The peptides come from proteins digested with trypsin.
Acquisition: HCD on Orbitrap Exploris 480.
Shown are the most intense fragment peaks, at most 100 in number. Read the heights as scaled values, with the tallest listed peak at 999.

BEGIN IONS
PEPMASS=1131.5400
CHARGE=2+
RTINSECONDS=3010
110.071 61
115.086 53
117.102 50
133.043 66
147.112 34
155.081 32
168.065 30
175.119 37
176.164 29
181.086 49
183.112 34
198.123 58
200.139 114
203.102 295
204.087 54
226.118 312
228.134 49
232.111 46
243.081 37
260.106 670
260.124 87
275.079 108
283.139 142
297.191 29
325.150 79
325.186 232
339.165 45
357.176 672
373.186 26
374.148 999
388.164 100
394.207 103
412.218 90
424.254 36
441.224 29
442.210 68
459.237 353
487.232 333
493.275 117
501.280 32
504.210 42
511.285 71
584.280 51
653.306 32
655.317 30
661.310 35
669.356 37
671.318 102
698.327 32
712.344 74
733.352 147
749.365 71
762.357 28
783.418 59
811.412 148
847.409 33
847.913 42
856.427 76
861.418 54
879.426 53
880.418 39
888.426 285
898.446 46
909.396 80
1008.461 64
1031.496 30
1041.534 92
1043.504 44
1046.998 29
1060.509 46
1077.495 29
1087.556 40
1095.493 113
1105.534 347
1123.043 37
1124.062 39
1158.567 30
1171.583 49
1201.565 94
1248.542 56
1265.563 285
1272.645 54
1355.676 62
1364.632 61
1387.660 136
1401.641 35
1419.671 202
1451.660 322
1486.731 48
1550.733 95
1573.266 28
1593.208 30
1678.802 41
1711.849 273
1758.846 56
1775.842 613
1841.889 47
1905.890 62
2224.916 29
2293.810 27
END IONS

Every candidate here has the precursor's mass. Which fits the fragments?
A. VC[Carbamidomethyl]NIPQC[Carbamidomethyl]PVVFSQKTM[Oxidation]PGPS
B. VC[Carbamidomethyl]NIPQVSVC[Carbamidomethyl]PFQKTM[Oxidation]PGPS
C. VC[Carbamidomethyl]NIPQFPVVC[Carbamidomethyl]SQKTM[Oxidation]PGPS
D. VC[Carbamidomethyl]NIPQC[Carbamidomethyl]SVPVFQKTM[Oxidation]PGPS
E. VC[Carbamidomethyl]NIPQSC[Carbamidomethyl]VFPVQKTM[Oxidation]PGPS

B, VC[Carbamidomethyl]NIPQVSVC[Carbamidomethyl]PFQKTM[Oxidation]PGPS.

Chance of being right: 99%
Interpreted peaks:
mz,ion
133.043,immonium C(cam)
155.081,internal-PG
198.123,internal-PQ-CO
200.139,internal-NI-CO
203.102,y2
226.118,internal-PQ
228.134,internal-NI
232.111,a2
260.106,b2
260.124,y3
275.079,internal-C[Carbamidomethyl]N
325.186,internal-NIP
339.165,y4-H2O
357.176,y4
373.186,internal-PFQ
374.148,b3
388.164,internal-C[Carbamidomethyl]NI
412.218,internal-PQVS
459.237,a4
487.232,b4
501.280,internal-PFQK
504.210,y5
511.285,internal-PQVSV
584.280,b5
669.356,y7-CH4SO
671.318,internal-PQVSVC[Carbamidomethyl]
712.344,b6
733.352,y7
749.365,internal-PFQKTM[Oxidation]
783.418,a7
811.412,b7
856.427,y16-CH4SO++
861.418,y8
879.426,y16-H2O++
888.426,y16++
898.446,b8
1041.534,y10-CH4SO
1105.534,y10
1201.565,y11-CH4SO
1248.542,y11-NH3
1265.563,y11
1364.632,y12
1387.660,y13-CH4SO
1451.660,y13
1486.731,y14-CH4SO
1550.733,y14
1678.802,y15
1711.849,y16-CH4SO
1775.842,y16
1841.889,b16-CH4SO
1905.890,b16